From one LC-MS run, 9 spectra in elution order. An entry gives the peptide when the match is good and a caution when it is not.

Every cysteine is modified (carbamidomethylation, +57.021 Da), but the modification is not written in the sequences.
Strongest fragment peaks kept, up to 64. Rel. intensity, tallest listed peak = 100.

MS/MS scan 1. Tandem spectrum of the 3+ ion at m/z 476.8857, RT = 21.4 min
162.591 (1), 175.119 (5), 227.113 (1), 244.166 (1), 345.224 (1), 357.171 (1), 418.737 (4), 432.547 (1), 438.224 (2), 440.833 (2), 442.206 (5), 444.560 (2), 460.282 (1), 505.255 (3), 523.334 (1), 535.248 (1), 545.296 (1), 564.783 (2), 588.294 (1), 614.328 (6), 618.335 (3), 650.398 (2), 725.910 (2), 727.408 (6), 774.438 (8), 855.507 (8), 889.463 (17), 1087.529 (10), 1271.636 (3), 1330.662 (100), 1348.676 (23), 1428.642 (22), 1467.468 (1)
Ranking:
1) SRS(+79.97)EDRLCGLR [high]
2) S(+79.97)RSEDRLCGLR [very low]
The fragments leave the site open.
Molecular formula: C52H94N21O22PS | Residues whose order the peaks leave open: S1-E4, G9-L10
Peaks accounted for (first sequence):
162.591 1 ?
175.119 5 y1
227.113 1 b2-NH3
244.166 1 ?
345.224 1 y3
357.171 1 b6-H3PO4++
418.737 4 ?
432.547 1 ?
438.224 2 ?
440.833 2 ?
442.206 5 b4-H3PO4
444.560 2 ?
460.282 1 ?
505.255 3 y4
523.334 1 ?
535.248 1 ?
545.296 1 ?
564.783 2 ?
588.294 1 ?
614.328 6 ?
618.335 3 y5
650.398 2 ?
725.910 2 ?
727.408 6 ?
774.438 8 y6
855.507 8 ?
889.463 17 y7
1087.529 10 y9-H3PO4
1271.636 3 ?
1330.662 100 ?
1348.676 23 ?
1428.642 22 parent
1467.468 1 ?

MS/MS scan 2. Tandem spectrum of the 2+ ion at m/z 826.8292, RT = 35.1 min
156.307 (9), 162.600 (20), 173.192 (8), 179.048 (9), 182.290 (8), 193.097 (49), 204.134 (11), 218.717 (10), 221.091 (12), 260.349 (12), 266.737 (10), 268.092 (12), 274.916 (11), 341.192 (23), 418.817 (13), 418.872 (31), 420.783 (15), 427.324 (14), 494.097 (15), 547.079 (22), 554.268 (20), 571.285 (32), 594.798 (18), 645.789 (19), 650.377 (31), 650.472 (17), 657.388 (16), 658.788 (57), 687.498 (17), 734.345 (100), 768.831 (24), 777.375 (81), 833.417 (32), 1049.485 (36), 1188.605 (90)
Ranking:
1) GYTS(+79.97)DSEVYTEHGK [low]
2) GYT(+79.97)SDSEVYTEHGK [low]
The fragments leave the site open.
Peaks accounted for (first sequence):
156.307 9 ?
162.600 20 ?
173.192 8 ?
179.048 9 ?
182.290 8 ?
193.097 49 a2
204.134 11 y2
218.717 10 ?
221.091 12 b2
260.349 12 ?
266.737 10 ?
268.092 12 ?
274.916 11 ?
341.192 23 y3
418.817 13 ?
418.872 31 ?
420.783 15 ?
427.324 14 ?
494.097 15 ?
547.079 22 ?
554.268 20 ?
571.285 32 y5
594.798 18 ?
645.789 19 ?
650.377 31 ?
650.472 17 ?
657.388 16 ?
658.788 57 ?
687.498 17 ?
734.345 100 y6
768.831 24 ?
777.375 81 ?
833.417 32 y7
1049.485 36 y9
1188.605 90 ?

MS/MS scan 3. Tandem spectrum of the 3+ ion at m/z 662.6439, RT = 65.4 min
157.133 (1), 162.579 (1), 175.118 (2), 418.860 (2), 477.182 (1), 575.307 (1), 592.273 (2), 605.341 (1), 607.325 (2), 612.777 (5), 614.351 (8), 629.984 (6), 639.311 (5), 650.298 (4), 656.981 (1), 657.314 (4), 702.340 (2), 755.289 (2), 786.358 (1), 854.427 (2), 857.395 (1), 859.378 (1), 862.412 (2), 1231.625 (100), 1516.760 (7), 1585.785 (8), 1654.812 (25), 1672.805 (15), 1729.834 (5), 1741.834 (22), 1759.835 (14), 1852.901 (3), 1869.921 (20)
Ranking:
1) KSSS(+79.97)LGDIREEEAELSR [low]
2) KS(+79.97)SSLGDIREEEAELSR [very low]
3) KSS(+79.97)SLGDIREEEAELSR [very low]
The fragments leave the site open.
Peaks accounted for (first sequence):
157.133 1 ?
162.579 1 ?
175.118 2 y1
418.860 2 ?
477.182 1 ?
575.307 1 y5
592.273 2 ?
605.341 1 ?
607.325 2 ?
612.777 5 ?
614.351 8 ?
629.984 6 parent-H3PO4+++
639.311 5 ?
650.298 4 ?
656.981 1 ?
657.314 4 b7-H3PO4
702.340 2 y12++
755.289 2 b7
786.358 1 ?
854.427 2 ?
857.395 1 ?
859.378 1 ?
862.412 2 ?
1231.625 100 y10
1516.760 7 y13
1585.785 8 y14-H3PO4
1654.812 25 ?
1672.805 15 y15-H3PO4
1729.834 5 ?
1741.834 22 ?
1759.835 14 y16-H3PO4
1852.901 3 ?
1869.921 20 ?

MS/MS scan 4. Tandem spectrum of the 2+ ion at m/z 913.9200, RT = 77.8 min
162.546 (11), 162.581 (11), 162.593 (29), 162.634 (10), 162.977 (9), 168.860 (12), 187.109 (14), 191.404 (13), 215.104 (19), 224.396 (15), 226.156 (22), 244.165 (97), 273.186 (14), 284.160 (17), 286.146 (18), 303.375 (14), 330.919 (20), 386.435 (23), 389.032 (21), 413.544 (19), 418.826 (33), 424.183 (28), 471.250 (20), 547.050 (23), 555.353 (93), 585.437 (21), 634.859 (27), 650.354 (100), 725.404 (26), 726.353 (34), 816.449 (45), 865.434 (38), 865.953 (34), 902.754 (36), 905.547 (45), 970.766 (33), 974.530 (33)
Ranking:
1) DVAGKDAS(+79.97)PAIS(+79.97)PLTPK [high]
Molecular formula: C73H125N19O31P2 | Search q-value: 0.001 | Residues whose order the peaks leave open: D1-V2, A3-K5, D6-S12, P13-T15, P16-K17
Peaks accounted for:
162.546 11 ?
162.581 11 ?
162.593 29 ?
162.634 10 ?
162.977 9 ?
168.860 12 ?
187.109 14 a2
191.404 13 ?
215.104 19 b2
224.396 15 ?
226.156 22 y2-H2O
244.165 97 y2
273.186 14 ?
284.160 17 ?
286.146 18 ?
303.375 14 ?
330.919 20 ?
386.435 23 ?
389.032 21 ?
413.544 19 ?
418.826 33 ?
424.183 28 ?
471.250 20 b5
547.050 23 ?
555.353 93 y5
585.437 21 ?
634.859 27 ?
650.354 100 ?
725.404 26 ?
726.353 34 b8-H3PO4
816.449 45 ?
865.434 38 ?
865.953 34 ?
902.754 36 ?
905.547 45 y9-H3PO4
970.766 33 ?
974.530 33 ?

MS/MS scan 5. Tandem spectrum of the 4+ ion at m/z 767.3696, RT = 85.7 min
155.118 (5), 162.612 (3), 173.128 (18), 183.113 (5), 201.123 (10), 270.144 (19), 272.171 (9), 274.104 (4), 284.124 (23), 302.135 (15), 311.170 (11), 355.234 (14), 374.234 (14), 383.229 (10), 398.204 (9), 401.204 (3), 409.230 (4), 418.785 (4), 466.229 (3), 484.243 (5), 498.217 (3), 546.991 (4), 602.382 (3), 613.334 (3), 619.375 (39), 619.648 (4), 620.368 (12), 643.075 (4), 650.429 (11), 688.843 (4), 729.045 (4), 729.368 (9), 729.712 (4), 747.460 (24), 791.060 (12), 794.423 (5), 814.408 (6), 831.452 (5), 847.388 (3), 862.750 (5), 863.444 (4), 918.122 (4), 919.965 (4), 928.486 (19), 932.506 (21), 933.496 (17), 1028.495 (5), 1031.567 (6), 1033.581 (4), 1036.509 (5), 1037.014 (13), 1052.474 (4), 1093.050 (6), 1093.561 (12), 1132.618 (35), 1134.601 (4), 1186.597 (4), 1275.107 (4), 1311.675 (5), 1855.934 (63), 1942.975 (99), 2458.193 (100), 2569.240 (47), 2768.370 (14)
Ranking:
1) SLS(+79.97)LQSGELESPGDKFSGGTFDKPIHPR [moderate]
2) SLSLQS(+79.97)GELESPGDKFSGGTFDKPIHPR [very low]
3) S(+79.97)LSLQSGELESPGDKFSGGTFDKPIHPR [very low]
The fragments leave the site open.
Peaks accounted for (first sequence):
155.118 5 ?
162.612 3 ?
173.128 18 a2
183.113 5 b2-H2O
201.123 10 b2
270.144 19 b3-H3PO4
272.171 9 y2
274.104 4 internal-SGE
284.124 23 ?
302.135 15 ?
311.170 11 ?
355.234 14 ?
374.234 14 y6++
383.229 10 b4-H3PO4
398.204 9 internal-PGDK
401.204 3 ?
409.230 4 y3
418.785 4 ?
466.229 3 ?
484.243 5 ?
498.217 3 ?
546.991 4 ?
602.382 3 ?
613.334 3 ?
619.375 39 ?
619.648 4 ?
620.368 12 ?
643.075 4 ?
650.429 11 ?
688.843 4 ?
729.045 4 y20+++
729.368 9 ?
729.712 4 ?
747.460 24 y6
791.060 12 y22+++
794.423 5 ?
814.408 6 ?
831.452 5 ?
847.388 3 ?
862.750 5 y24+++
863.444 4 ?
918.122 4 ?
919.965 4 y17-NH3++
928.486 19 ?
932.506 21 ?
933.496 17 ?
1028.495 5 ?
1031.567 6 ?
1033.581 4 ?
1036.509 5 y19++
1037.014 13 ?
1052.474 4 ?
1093.050 6 y20++
1093.561 12 y20++ 13C
1132.618 35 ?
1134.601 4 ?
1186.597 4 ?
1275.107 4 ?
1311.675 5 y12
1855.934 63 y17
1942.975 99 y18
2458.193 100 y23
2569.240 47 y24-NH3
2768.370 14 y26-H3PO4
Apparently also in the isolation window: DSVVTVTNDGATILK (2+, m/z 766.91): b3 = 302.135, b4 = 401.204, y6 = 602.382, y8 = 831.452, y9 = 932.506, y10 = 1031.567, y11 = 1132.618

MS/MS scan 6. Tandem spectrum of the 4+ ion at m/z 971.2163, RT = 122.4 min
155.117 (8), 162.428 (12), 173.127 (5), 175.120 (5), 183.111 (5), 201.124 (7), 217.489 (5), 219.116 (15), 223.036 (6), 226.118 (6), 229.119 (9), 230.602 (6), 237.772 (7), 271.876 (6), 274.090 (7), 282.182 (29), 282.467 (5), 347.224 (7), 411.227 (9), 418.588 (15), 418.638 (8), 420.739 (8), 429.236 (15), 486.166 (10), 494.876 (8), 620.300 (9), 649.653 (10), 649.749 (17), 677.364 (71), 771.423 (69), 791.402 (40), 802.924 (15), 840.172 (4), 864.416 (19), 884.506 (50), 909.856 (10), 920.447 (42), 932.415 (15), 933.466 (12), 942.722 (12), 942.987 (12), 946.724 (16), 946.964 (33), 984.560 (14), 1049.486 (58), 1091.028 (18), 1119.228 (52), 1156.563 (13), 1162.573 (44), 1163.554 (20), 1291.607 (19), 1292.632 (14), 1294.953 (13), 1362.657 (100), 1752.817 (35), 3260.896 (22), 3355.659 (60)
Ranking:
1) LSVEPQIS(+79.97)PDRKPSEDFSADIKAELEENPEYLR [low]
2) LSVEPQISPDRKPS(+79.97)EDFSADIKAELEENPEYLR [very low]
3) LSVEPQISPDRKPSEDFS(+79.97)ADIKAELEENPEYLR [very low]
The fragments leave the site open.
Peaks accounted for (first sequence):
155.117 8 ?
162.428 12 ?
173.127 5 a2
175.120 5 y1
183.111 5 b2-H2O
201.124 7 b2
217.489 5 ?
219.116 15 ?
223.036 6 ?
226.118 6 internal-PQ
229.119 9 internal-VE
230.602 6 ?
237.772 7 ?
271.876 6 ?
274.090 7 ?
282.182 29 b3-H2O
282.467 5 ?
347.224 7 ?
411.227 9 b4-H2O
418.588 15 ?
418.638 8 ?
420.739 8 ?
429.236 15 b4
486.166 10 ?
494.876 8 ?
620.300 9 b16+++
649.653 10 ?
649.749 17 ?
677.364 71 y5
771.423 69 ?
791.402 40 y6
802.924 15 ?
840.172 4 ?
864.416 19 b23+++
884.506 50 ?
909.856 10 ?
920.447 42 y7
932.415 15 ?
933.466 12 ?
942.722 12 ?
942.987 12 ?
946.724 16 parent-H3PO4++++
946.964 33 ?
984.560 14 ?
1049.486 58 y8
1091.028 18 b20-H3PO4++
1119.228 52 ?
1156.563 13 ?
1162.573 44 y9
1163.554 20 ?
1291.607 19 y10
1292.632 14 ?
1294.953 13 ?
1362.657 100 y11
1752.817 35 ?
3260.896 22 ?
3355.659 60 y29-H3PO4

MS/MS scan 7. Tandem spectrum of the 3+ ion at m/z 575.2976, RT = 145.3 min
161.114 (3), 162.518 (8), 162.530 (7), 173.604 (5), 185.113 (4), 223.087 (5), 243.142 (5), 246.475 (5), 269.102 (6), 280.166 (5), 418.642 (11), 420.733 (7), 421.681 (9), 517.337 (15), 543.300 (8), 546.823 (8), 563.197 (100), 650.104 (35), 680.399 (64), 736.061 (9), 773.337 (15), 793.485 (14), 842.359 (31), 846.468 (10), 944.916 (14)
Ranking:
1) (-17.03)-QRS(+79.97)GAPISALYGLSLK [high]
Molecular formula: C74H123N20O25P | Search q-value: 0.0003 | Residues whose order the peaks leave open: Q1-A5, P6-I7, S8-A9, G12-K16
Peaks accounted for:
161.114 3 ?
162.518 8 ?
162.530 7 ?
173.604 5 ?
185.113 4 ?
223.087 5 ?
243.142 5 ?
246.475 5 ?
269.102 6 ?
280.166 5 ?
418.642 11 ?
420.733 7 ?
421.681 9 b8-H2O++
517.337 15 y5
543.300 8 ?
546.823 8 ?
563.197 100 b5
650.104 35 ?
680.399 64 y6
736.061 9 ?
773.337 15 b7
793.485 14 y7
842.359 31 b8-H2O
846.468 10 ?
944.916 14 ?

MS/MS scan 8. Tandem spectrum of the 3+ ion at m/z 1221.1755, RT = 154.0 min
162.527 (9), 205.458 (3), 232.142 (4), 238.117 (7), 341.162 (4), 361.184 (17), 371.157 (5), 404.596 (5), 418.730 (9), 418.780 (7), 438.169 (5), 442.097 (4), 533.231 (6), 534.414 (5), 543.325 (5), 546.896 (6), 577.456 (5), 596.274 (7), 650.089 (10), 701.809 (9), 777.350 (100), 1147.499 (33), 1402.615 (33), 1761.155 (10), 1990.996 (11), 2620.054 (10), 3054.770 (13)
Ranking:
1) ADNDPWGTAASS(+79.97)PPTANDPWGAPSAPTGDPFGDEGR [low]
2) ADNDPWGTAAS(+79.97)SPPTANDPWGAPSAPTGDPFGDEGR [very low]
3) ADNDPWGT(+79.97)AASSPPTANDPWGAPSAPTGDPFGDEGR [very low]
The fragments leave the site open.
Peaks accounted for (first sequence):
162.527 9 ?
205.458 3 ?
232.142 4 y2
238.117 7 ?
341.162 4 internal-PWG
361.184 17 y3
371.157 5 internal-PTGD
404.596 5 ?
418.730 9 ?
418.780 7 ?
438.169 5 ?
442.097 4 ?
533.231 6 y5
534.414 5 ?
543.325 5 ?
546.896 6 ?
577.456 5 ?
596.274 7 ?
650.089 10 ?
701.809 9 y14++
777.350 100 y7
1147.499 33 y11
1402.615 33 y14
1761.155 10 ?
1990.996 11 ?
2620.054 10 ?
3054.770 13 ?

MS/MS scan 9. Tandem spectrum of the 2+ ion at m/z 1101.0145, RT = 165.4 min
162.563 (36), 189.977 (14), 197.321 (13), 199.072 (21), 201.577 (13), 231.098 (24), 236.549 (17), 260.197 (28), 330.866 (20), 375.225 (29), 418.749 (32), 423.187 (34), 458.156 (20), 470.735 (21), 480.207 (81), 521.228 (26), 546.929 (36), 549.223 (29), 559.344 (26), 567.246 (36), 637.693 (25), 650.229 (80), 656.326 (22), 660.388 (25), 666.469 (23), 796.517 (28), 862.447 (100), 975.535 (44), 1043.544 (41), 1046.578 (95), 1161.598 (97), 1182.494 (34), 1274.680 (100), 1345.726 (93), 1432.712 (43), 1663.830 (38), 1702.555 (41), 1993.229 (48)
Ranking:
1) QLS(+79.97)EGSSSALDALSDTLADIK [low]
2) QLSEGS(+79.97)SSALDALSDTLADIK [very low]
3) QLSEGSS(+79.97)SALDALSDTLADIK [very low]
4) QLSEGSSS(+79.97)ALDALSDTLADIK [very low]
The fragments leave the site open.
Peaks accounted for (first sequence):
162.563 36 ?
189.977 14 ?
197.321 13 ?
199.072 21 ?
201.577 13 ?
231.098 24 ?
236.549 17 ?
260.197 28 y2
330.866 20 ?
375.225 29 y3
418.749 32 ?
423.187 34 ?
458.156 20 ?
470.735 21 ?
480.207 81 ?
521.228 26 ?
546.929 36 ?
549.223 29 ?
559.344 26 y5
567.246 36 ?
637.693 25 ?
650.229 80 ?
656.326 22 ?
660.388 25 y6
666.469 23 ?
796.517 28 ?
862.447 100 y8
975.535 44 y9
1043.544 41 ?
1046.578 95 y10
1161.598 97 y11
1182.494 34 ?
1274.680 100 y12
1345.726 93 y13
1432.712 43 ?
1663.830 38 y17
1702.555 41 ?
1993.229 48 ?

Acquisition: Sample from Carassius carassius. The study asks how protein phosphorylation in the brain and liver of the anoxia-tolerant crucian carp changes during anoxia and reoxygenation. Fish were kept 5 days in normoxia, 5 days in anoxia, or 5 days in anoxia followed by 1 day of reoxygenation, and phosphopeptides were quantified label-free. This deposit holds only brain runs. Sample conditions: material: brain; extract: phosphopeptides (TiO2 enrichment). Proteins were proteolysed with trypsin. Note that the instrument was Q Exactive.